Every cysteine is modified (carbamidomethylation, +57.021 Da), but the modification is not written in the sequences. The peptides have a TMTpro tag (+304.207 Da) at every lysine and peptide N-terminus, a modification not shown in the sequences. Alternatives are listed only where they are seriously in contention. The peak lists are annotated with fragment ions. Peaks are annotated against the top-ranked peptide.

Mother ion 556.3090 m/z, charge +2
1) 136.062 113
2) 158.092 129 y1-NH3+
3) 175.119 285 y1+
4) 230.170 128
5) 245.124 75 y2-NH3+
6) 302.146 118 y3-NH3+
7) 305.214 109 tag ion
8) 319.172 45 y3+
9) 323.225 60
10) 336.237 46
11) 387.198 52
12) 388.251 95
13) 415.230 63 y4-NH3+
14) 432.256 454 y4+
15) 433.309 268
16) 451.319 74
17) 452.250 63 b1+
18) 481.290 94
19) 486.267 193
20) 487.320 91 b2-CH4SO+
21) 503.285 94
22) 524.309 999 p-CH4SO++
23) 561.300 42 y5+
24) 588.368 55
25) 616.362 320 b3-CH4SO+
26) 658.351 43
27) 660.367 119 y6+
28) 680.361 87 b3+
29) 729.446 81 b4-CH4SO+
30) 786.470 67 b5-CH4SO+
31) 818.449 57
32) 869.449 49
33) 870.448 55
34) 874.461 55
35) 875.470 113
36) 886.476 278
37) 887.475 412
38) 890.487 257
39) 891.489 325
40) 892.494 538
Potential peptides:
1. M[Oxidation]VEIGSR, very strong, 99%
Elemental formula: C40[13C]7H83N11[15N]2O15S; Explained intensity: 48%; Source protein: Nucleolar transcription factor 1 (Ubtf, P25976); Position in protein: 597-603; Order not fixed by the main ion series: G5-S6

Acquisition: Taxonomy: Mus musculus. The digestion used trypsin. Instrument used: Q Exactive HF. Fragmentation used: HCD.